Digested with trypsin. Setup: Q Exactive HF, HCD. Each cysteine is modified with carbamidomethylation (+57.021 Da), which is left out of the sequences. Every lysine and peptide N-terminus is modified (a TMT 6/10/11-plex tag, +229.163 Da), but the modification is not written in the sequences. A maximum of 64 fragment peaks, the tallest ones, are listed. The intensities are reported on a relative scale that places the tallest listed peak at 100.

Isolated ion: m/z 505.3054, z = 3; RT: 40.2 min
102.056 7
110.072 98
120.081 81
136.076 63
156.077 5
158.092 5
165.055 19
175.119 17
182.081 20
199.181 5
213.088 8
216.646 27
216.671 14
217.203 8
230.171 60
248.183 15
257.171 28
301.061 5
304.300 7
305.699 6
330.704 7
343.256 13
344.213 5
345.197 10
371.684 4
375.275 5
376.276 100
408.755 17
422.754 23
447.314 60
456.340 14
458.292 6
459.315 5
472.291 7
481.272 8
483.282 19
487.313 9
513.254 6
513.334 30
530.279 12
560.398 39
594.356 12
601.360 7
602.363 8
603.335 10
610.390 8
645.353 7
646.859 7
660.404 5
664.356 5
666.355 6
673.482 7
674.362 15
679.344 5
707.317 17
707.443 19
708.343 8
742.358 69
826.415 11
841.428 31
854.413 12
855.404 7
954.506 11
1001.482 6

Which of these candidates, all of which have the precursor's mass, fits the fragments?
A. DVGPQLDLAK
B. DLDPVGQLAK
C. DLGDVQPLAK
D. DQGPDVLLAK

D, which is DQGPDVLLAK. In terms of matched b and y ions, the counts are 5 for A, 5 for B, 5 for C and 9 for D.

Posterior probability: 99%
Identified fragments:
  376.276 y1
  447.314 y2
  560.398 y3
  673.482 y4
  345.197 b1
  530.279 b3
  742.358 b5
  841.428 b6
  954.506 b7
  513.254 b3-NH3
  230.171 cleaved tag